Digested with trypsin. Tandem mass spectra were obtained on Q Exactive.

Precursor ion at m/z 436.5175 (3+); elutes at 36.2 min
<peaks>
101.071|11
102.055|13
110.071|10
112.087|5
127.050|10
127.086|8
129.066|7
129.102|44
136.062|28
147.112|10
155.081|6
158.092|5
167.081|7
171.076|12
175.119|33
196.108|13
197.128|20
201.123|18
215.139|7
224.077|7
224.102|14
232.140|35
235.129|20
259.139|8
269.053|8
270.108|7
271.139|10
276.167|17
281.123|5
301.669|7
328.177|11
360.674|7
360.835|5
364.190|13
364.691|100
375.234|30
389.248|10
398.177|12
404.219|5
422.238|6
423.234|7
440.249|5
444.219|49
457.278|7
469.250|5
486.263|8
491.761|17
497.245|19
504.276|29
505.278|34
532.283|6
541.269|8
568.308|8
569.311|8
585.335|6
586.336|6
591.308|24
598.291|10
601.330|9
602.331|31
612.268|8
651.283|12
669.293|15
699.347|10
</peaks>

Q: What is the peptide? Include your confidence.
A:
1) RGDS[Phospho]VDGPPDGR 99%

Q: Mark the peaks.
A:
112.09	Imm-R-NH3
158.09	y1-NH3
175.12	y1
232.14	y2
270.11	int. DGP
271.14	y5++
398.18	b4-H3PO4
444.22	y4
497.25	b5-H3PO4
541.27	y5
598.29	y6
612.27	b6-H3PO4
669.29	b7-H3PO4

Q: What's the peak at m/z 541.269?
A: The peak at m/z 541.269 is assigned to y5, which represents the last 5 residues (PPDGR), charge 1+.